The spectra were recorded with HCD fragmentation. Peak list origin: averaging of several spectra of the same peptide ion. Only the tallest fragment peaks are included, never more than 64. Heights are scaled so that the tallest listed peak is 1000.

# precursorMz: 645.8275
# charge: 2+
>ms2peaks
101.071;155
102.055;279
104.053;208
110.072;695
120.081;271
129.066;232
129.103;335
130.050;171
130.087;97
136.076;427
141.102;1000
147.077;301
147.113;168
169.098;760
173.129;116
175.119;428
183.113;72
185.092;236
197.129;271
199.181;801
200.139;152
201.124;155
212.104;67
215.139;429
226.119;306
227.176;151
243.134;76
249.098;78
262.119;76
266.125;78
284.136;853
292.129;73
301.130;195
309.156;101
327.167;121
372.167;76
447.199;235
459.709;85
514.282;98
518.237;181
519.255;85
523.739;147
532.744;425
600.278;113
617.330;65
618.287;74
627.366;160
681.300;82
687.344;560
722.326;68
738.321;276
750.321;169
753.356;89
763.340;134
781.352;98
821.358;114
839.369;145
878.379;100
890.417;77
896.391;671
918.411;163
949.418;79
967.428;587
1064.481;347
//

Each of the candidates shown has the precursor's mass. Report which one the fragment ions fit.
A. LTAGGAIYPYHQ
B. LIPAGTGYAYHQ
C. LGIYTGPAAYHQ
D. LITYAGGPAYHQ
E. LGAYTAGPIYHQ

B: LIPAGTGYAYHQ.

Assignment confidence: very strong, 99%
Peaks accounted for: 141.102 is int. PA-CO; 284.136 is y2; 199.181 is a2; 169.098 is int. PA; 110.072 is imm H; 896.391 is y8; 967.428 is y9; 136.076 is imm Y; 532.744 is y10++; 1064.481 is y10; 226.119 is int. PAG; 147.077 is y1; 738.321 is y6; 447.199 is y3; 129.066 is y1-H2O; 301.130 is int. YH; 518.237 is y4; 130.050 is y1-NH3; 101.071 is imm Q; 227.176 is b2; 523.739 is y10-H2O++; 839.369 is y7; 327.167 is int. PAGT; 821.358 is y7-H2O; 878.379 is y8-H2O; 681.300 is y5; 949.418 is y9-H2O; 266.125 is y2-H2O; 372.167 is int. AYH; 292.129 is int. GYA